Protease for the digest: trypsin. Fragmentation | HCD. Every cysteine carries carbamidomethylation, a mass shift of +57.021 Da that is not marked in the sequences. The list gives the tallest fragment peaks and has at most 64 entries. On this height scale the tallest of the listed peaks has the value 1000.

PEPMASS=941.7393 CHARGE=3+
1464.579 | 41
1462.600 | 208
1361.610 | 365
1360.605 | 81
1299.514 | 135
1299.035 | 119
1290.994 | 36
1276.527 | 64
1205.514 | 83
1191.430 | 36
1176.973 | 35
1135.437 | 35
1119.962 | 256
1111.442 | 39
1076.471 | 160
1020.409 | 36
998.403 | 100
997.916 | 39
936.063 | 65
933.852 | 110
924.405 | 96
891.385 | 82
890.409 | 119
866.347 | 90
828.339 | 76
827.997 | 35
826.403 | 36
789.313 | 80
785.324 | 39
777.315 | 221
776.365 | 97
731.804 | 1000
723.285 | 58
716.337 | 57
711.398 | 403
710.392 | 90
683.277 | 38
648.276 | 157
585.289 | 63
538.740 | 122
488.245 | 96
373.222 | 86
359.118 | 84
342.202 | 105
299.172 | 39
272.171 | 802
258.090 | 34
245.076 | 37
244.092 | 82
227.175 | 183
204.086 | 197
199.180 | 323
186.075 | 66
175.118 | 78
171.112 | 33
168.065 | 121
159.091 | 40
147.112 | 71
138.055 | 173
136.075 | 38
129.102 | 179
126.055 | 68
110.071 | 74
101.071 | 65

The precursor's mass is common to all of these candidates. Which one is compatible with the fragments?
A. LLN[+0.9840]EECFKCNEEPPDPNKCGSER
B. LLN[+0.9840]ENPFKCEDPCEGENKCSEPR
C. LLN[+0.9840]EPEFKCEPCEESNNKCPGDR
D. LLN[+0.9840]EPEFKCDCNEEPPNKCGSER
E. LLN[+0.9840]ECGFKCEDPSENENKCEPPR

Best fit: B

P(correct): 98%
Annotation: 175.12 [y1] | 272.17 [y2] | 488.25 [y4] | 648.28 [y5] | 776.37 [y6] | 890.41 [y7] | 1076.47 [y9] | 538.74 [y9++] | 1205.51 [y10] | 683.28 [y11++] | 1462.60 [y12] | 731.80 [y12++] | 789.31 [y13++] | 933.85 [y15++] | 997.92 [y16++] | 1119.96 [y18++] | 1176.97 [y19++] | 1299.04 [y21++] | 866.35 [y21+++] | 227.18 [b2] | 342.20 [b3] | 585.29 [b5] | 1361.61 [b11] | 1276.53 [b21++] | 723.29 [y12-NH3++] | 1111.44 [y18-NH3++] | 199.18 [a2] | 936.06 [precursor-NH3+++] | 244.09 [internal-EN] | 245.08 [internal-N[+0.9840]E] | 258.09 [internal-PC] | 359.12 [internal-N[+0.9840]EN] | 373.22 [internal-PFK]